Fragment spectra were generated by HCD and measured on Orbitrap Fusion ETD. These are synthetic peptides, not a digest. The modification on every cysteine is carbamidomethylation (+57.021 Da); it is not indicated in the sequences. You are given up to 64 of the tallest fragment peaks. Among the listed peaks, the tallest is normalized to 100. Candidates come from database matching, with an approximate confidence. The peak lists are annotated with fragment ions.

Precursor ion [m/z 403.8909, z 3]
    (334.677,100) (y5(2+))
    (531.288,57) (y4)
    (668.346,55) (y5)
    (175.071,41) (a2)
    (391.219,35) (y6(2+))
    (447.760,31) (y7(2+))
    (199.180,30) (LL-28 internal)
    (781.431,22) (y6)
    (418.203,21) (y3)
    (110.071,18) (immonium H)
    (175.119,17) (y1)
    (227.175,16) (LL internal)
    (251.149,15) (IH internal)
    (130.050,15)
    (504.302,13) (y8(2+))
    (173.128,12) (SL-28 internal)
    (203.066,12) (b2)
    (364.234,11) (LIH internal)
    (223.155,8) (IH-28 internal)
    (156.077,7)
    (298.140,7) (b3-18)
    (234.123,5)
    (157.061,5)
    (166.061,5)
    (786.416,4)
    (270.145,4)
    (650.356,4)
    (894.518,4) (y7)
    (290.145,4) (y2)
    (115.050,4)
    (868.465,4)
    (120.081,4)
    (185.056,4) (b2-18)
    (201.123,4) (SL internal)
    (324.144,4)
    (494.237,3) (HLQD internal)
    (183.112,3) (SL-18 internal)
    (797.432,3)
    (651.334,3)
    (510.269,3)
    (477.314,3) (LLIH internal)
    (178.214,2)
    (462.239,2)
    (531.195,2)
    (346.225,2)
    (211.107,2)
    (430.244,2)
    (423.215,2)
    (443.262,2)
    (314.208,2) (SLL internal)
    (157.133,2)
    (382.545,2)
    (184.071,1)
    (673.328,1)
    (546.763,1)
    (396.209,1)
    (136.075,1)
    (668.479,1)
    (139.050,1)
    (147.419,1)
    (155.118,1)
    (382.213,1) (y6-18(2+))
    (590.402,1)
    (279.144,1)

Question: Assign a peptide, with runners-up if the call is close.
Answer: DSLLIHLQDR (high, 99%)

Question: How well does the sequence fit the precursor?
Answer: Using the theoretical m/z of 403.8911, one obtains an error of -0.4 ppm.

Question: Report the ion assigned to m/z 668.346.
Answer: m/z 668.346 is assigned as y5, that is, the last 5 residues (HLQDR), charge 1+.

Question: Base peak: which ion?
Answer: What appears at m/z 334.677 is y5(2+), namely the last 5 residues (HLQDR), charge 2+.

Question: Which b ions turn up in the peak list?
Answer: b2.